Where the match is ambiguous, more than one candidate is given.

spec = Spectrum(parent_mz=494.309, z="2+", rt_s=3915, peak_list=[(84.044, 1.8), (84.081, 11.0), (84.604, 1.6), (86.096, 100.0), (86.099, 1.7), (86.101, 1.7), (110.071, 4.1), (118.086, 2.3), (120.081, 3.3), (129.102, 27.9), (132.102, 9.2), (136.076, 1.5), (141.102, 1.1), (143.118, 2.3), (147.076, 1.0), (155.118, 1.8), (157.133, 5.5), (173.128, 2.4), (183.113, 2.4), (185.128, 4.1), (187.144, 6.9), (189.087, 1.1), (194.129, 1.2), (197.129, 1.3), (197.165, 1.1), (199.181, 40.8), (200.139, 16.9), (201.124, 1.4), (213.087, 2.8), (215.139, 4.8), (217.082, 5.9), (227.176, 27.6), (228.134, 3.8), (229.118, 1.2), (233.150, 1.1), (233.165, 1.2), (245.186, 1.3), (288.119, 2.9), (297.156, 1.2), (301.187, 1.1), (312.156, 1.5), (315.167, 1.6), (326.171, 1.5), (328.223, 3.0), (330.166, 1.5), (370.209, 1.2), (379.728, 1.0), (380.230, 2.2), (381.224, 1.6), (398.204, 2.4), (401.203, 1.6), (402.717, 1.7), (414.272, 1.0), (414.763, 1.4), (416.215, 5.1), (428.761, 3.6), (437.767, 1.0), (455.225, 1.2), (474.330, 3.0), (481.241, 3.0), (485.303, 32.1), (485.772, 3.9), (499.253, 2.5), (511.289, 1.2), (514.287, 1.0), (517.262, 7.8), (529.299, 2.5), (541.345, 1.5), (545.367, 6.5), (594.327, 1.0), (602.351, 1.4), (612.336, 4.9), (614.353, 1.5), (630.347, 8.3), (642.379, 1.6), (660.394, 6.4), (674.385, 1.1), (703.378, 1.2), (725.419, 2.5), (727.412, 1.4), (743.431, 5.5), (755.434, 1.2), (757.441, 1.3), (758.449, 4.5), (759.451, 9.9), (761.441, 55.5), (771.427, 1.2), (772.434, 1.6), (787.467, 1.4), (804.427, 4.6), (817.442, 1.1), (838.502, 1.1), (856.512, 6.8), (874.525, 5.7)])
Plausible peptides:
#1 ILTDAKTLL: almost certain
Modifications: none | Intensity explained: 70% | Bond coverage: 8 of 8 | Source protein: Suppressor of IKBKE 1 (SIKE1, Q9BRV8) | Organism: Homo sapiens | Measured neutral mass: 986.603 Da
Peak annotations: 132.10 y(1) | 245.19 y(2) | 474.33 y(4) | 545.37 y(5) | 660.39 y(6) | 761.44 y(7) | 381.22 y(7)^2 | 874.53 y(8) | 437.77 y(8)^2 | 227.18 b(2) | 328.22 b(3) | 514.29 b(5) | 642.38 b(6) | 743.43 b(7) | 856.51 b(8) | 428.76 b(8)^2 | 725.42 b(7)-H2O | 838.50 b(8)-H2O | 199.18 a(2) | 485.30 p-H2O^2 | 187.14 internal LT-CO | 189.09 internal TD-CO | 197.13 internal LT-H2O | 200.14 internal AK | 215.14 internal LT | 217.08 internal TD | 288.12 internal TDA | 301.19 internal AKT | 312.16 internal LTD-H2O | 315.17 internal DAK | 330.17 internal LTD | 401.20 internal LTDA | 414.27 internal AKTL | 416.22 internal TDAK | 84.08 imm(K-NH3) | 86.10 imm(L/I)

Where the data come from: In terms of species, the sample is from Homo sapiens. The sample: run type: fraction series; strain: SK-N-MC expressing HLA-A*02:01; material: cells; health: Ewing sarcoma; treatment: interferon gamma; dose: 100 IU/mL; time: 24 h; extract: HLA class I peptides (bb7.2 immunoprecipitation); fraction: 1. No protease was added before measurement. Fragmentation: HCD; instrument: Orbitrap Fusion.